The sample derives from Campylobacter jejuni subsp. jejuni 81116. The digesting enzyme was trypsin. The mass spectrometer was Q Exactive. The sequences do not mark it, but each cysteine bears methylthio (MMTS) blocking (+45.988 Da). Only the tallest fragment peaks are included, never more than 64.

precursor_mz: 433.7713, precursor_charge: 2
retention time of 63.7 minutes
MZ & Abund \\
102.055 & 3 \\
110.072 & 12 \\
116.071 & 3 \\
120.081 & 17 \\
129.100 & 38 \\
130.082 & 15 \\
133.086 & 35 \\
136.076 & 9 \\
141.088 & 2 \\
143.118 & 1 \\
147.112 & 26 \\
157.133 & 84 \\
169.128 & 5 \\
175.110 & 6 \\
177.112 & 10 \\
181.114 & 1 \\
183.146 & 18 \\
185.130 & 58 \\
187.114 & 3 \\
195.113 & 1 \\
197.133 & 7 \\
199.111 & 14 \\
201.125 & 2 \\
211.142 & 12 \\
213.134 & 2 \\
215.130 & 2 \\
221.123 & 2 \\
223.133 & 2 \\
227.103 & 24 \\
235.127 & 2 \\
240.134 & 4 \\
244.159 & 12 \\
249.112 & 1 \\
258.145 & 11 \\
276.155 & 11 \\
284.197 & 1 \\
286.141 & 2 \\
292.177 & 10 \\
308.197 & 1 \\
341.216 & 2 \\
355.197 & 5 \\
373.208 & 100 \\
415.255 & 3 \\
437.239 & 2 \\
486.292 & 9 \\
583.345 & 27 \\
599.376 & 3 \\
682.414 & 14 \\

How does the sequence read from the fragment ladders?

In neutral form, the 2+ precursor at m/z 433.7713 has a mass of 865.528 Da.

Here is the y series, read from the C-terminus and starting from water plus a proton (19.018):
y1 147.112: +128.094 = K
y2 276.155: +129.043 = E
y3 373.208: +97.053 = P
y4 486.292: +113.084 = L/I
y5 583.345: +97.053 = P
y6 682.414: +99.069 = V
Between the last y ion and the whole peptide (MH+): 184.12 = a mass that would fit A + L/I

In the b series, reading runs from the N-terminus and begins at a proton (1.007):
b2 185.130: +184.123 = a mass that would fit A + L/I
b3 284.197: +99.067 = V

The steps fix (184.123 Da)VPLPEK, where a mass stands for residues that they leave open. Any L could be I.

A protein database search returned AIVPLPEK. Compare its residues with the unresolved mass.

AI accounts for the 184.123 gap (calc. 184.121).
Peptide mass: 865.527 Da (calculated).

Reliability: firm, 99%
Marked peaks: 373.208: y3, 157.133: a2, 185.130: b2, 583.345: y5, 147.112: y1, 227.103: internal PE, 682.414: y6, 211.142: internal PL, 276.155: y2, 258.145: y2-H2O, 292.177: y5²⁺, 486.292: y4, 355.197: y3-H2O, 102.055: immonium E, 437.239: internal PLPE, 284.197: b3, 308.197: internal PLP